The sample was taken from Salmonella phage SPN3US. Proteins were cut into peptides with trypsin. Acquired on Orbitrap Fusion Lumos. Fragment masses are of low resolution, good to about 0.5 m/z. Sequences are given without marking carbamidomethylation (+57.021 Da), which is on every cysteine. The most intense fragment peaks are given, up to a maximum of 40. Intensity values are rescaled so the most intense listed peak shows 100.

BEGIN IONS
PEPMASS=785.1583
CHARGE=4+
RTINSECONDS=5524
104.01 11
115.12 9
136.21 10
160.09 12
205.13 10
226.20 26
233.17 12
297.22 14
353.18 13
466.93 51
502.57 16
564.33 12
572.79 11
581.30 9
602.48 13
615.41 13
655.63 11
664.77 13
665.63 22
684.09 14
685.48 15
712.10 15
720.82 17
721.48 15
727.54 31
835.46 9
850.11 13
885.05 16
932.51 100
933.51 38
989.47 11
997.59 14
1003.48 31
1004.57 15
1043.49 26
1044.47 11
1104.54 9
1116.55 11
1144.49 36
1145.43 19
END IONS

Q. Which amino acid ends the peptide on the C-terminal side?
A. R, that is, arginine.

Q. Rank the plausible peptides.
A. MTLLRPESDTPQAMLSYSLAPSALFNKR
Confidence in the match: 0.99
Competing matches: none found

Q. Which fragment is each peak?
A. 564.33 (y4) | 835.46 (y7) | 932.51 (y8) | 466.93 (y8²⁺) | 1003.48 (y9) | 602.48 (y11²⁺) | 684.09 (y12²⁺) | 727.54 (y13²⁺) | 885.05 (y16²⁺) | 997.59 (y18²⁺) | 665.63 (y18³⁺) | 233.17 (b2) | 615.41 (b5) | 1043.49 (b9) | 1144.49 (b10) | 572.79 (b10²⁺) | 685.48 (b12²⁺) | 720.82 (b13²⁺) | 205.13 (a2) | 1116.55 (y10 or a10) | 104.01 (immonium M) | 933.51 (y8 iso1) | 1004.57 (y9 iso1) | 1044.47 (b9 iso1) | 1145.43 (b10 iso1)

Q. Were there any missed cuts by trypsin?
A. The chain stayed uncut after K27, which makes 1.

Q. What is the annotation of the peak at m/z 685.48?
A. The signal at m/z 685.48 is annotated b12²⁺: the first 12 residues (MTLLRPESDTPQ), charge 2+.

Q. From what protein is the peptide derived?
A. Uncharacterized protein (SPN3US_0099, G5DEJ2), residues 171 to 198.